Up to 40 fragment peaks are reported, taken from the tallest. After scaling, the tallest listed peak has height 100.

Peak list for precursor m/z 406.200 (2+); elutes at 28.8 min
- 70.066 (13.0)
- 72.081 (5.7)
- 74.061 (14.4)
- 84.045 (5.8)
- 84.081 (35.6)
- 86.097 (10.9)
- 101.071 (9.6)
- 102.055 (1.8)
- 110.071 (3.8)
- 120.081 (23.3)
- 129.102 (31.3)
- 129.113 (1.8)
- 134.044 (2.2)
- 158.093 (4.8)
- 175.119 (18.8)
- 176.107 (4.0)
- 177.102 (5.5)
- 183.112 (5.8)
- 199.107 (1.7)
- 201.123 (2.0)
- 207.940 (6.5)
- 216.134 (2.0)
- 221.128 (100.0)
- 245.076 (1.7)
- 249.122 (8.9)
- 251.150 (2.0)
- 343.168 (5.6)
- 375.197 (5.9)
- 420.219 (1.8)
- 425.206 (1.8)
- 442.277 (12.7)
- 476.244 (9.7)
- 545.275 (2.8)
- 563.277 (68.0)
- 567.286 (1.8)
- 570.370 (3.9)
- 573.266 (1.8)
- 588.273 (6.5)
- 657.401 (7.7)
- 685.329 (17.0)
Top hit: TFSTAER - 98%
Mods: none
Monoisotopic mass: 810.3872 Da
Bonds covered: 4 of 6
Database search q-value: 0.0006
Neutral mass: 810.385 Da
Fragment matches: 175.119 [y_1+], 375.197 [y_3+], 476.244 [y_4+], 563.277 [y_5+], 249.122 [b_2+], 158.093 [y_1-NH3+], 74.061 [a_1+], 221.128 [a_2+], 84.045 [E-H2O immonium], 102.055 [E immonium], 120.081 [F immonium], 129.113 [R immonium]

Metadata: The origin of the sample is Amycolatopsis mediterranei S699. Sample conditions: material: cells. Cleaved with trypsin. Instrument used: Q Exactive.